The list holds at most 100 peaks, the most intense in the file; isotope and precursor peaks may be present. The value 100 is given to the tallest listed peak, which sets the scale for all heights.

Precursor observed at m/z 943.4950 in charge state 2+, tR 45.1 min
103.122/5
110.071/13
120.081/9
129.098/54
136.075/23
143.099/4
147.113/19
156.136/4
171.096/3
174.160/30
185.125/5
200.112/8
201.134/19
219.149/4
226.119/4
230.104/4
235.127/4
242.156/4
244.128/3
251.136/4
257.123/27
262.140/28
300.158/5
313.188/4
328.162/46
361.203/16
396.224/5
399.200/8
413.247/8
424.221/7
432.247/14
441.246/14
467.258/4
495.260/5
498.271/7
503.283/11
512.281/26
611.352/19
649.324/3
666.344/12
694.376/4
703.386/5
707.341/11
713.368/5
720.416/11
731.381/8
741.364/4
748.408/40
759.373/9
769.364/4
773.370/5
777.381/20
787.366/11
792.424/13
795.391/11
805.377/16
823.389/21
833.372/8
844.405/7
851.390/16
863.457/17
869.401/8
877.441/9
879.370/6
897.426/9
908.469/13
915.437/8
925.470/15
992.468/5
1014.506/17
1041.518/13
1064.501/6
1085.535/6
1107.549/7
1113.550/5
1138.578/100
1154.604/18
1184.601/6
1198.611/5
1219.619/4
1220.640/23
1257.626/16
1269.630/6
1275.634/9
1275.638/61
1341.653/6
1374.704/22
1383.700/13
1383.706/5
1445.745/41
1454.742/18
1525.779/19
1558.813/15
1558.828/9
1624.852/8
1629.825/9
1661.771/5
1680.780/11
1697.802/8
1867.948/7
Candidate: GAQAIAVHPDFLYAAVDK
Posterior probability: 99%
Cleavages seen: 14 of 17
Observed mass: 1884.975 Da
Peak labels: 110.071 (imm. H), 120.081 (imm. F), 136.075 (imm. Y), 147.113 (y1), 244.128 (y2-18), 257.123 (b3), 262.140 (y2), 313.188 (internal QAI), 328.162 (b4), 361.203 (y3), 424.221 (b5-17), 432.247 (y4), 441.246 (b5), 495.260 (b6-17), 503.283 (y5), 512.281 (b6), 611.352 (b7), 649.324 (y6-17), 666.344 (y6), 707.341 (internal PDFLYA), 720.416 (a8), 731.381 (b8-17), 748.408 (b8), 1041.518 (y9), 1107.549 (b11), 1138.578 (y10), 1220.640 (b12), 1257.626 (y11-18), 1275.638 (y11), 1374.704 (y12), 1383.706 (b13), 1445.745 (y13), 1454.742 (b14), 1525.779 (b15), 1558.828 (y14), 1624.852 (b16)

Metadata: The digesting enzyme was trypsin.